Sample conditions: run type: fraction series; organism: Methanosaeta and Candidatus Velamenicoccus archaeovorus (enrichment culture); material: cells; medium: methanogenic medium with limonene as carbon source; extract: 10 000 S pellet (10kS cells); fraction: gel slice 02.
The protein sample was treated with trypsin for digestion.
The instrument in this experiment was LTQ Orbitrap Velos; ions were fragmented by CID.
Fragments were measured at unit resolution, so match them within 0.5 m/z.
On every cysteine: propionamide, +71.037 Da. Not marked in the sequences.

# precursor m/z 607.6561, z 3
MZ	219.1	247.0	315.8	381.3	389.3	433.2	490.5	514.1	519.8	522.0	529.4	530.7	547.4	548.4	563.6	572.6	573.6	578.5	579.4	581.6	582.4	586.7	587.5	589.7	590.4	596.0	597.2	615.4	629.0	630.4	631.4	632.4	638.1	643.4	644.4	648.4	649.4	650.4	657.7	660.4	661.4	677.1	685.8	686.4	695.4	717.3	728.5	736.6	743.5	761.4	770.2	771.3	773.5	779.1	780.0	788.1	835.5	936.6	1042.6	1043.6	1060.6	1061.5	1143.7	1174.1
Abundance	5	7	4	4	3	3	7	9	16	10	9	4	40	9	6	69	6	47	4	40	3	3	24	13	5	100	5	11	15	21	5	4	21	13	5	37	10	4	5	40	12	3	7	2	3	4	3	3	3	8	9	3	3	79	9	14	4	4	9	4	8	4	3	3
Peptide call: FVWNIPDSTLTGTTLR, 0.99
Intensity explained: 67%
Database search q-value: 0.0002
Residues the ladder does not order: F1-V2, N4-I5, P6-T9, T14-R16
What each peak is: 779.1 [y14-H2O++], 572.6 [y11-H2O++], 578.5 [b10-H2O++], 581.6 [y11++], 660.4 [b5], 547.4 [y5], 648.4 [y6], 587.5 [b10++], 638.1 [y12++ or b11++], 630.4 [y6-H2O], 629.0 [b11-H2O++ or y12-H2O++], 788.1 [y14++], 643.4 [b5-NH3], 661.4 [b5 M+1], 649.4 [y6 M+1], 522.0 [b9-H2O++], 548.4 [y5 M+1], 529.4 [y5-H2O or b4-H2O], 1042.6 [b9-H2O], 1060.6 [b9], 761.4 [y7], 490.5 [y4], 644.4 [b5-NH3 M+1], 1061.5 [b9 M+1], 1043.6 [b9-H2O M+1], 381.3 [y7++], 433.2 [b3], 389.3 [y3], 743.5 [y7-H2O]